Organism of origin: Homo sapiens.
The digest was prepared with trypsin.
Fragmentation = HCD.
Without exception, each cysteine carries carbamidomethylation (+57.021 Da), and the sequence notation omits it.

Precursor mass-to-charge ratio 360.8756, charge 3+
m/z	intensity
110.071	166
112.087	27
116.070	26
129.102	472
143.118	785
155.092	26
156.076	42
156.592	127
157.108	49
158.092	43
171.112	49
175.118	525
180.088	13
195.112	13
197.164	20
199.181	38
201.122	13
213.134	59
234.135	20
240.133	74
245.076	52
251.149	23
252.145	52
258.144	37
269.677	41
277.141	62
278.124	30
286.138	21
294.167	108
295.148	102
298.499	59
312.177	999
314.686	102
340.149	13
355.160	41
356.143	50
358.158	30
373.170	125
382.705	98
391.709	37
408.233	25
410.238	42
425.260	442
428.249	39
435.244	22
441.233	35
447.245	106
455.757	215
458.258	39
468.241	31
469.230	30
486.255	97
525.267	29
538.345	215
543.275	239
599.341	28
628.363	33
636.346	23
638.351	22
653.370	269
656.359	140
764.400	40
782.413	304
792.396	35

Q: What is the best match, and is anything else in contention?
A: GIKQ[+0.9840]DLIHR
Conf.: 99%
Alternatives: none

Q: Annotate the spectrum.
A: y2 = 312.177, a2 = 143.118, y1 = 175.118, y3 = 425.260, y6 = 782.413, y5 = 653.370, b5 = 543.275, y7^2 = 455.757, y4 = 538.345, imm(H) = 110.071, b6 = 656.359, y2^2 = 156.592, internal-KQ[+0.9840]D = 373.170, y2-H2O = 294.167, y7-NH3^2 = 447.245, y2-NH3 = 295.148, y6-H2O^2 = 382.705, internal-IKQ[+0.9840]D = 486.255, y3^2 = 213.134, internal-Q[+0.9840]D = 245.076, y1-H2O = 157.108, b2 = 171.112, y1-NH3 = 158.092, b4-H2O = 410.238, y4^2 = 269.677, y6-H2O = 764.400, b4 = 428.249, internal-KQ[+0.9840] = 258.144, y6^2 = 391.709, a6 = 628.363, internal-Q[+0.9840]DL = 358.158, b5-H2O = 525.267, imm(R-NH3) = 112.087, y3-NH3 = 408.233, internal-IH = 251.149, y5-NH3 = 636.346, b6-H2O = 638.351

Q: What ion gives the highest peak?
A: The peak at m/z 312.177 is the ion y2, which here means the last 2 residues (HR), charge 1+.